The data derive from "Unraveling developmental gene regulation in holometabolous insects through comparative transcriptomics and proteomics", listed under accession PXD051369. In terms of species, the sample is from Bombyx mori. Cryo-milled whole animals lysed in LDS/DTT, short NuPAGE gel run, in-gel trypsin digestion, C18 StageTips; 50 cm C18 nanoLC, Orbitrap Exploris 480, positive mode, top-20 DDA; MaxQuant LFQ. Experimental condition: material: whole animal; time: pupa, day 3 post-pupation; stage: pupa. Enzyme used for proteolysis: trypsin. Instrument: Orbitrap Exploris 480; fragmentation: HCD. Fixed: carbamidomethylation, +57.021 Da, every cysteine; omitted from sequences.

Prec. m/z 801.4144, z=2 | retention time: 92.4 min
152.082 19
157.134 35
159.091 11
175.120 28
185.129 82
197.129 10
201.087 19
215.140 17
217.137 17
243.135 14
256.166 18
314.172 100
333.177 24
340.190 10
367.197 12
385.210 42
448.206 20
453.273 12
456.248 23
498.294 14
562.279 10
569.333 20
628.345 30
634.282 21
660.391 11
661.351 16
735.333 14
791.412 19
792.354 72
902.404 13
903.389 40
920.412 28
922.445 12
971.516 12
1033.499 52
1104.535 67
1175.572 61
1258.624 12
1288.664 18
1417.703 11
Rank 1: IAELAALQGTWDGEK [confident, 99%]
Chemical formula: C71H112N18O24
Precursor error: +2.8 ppm
Share of listed intensity explained: 76%
Bonds covered: 11 of 14
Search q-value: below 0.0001
Source protein: Ubiquitin carboxyl-terminal hydrolase (A0A8R2AHL9)
Measured neutral mass: 1600.814 Da
Labelled peaks: y3 = 333.177; y4 = 448.206; y5 = 634.282; y6 = 735.333; y7 = 792.354; y8 = 920.412; y9 = 1033.499; y10 = 1104.535; y11 = 1175.572; y12 = 1288.664; y13 = 1417.703; b2 = 185.129; b3 = 314.172; b5 = 498.294; b6 = 569.333; y8-H2O = 902.404; y8-NH3 = 903.389; a2 = 157.134; int AE = 201.087; int EL-CO = 215.140; int EL = 243.135; int LAA = 256.166; int AELA = 385.210; immonium W = 159.091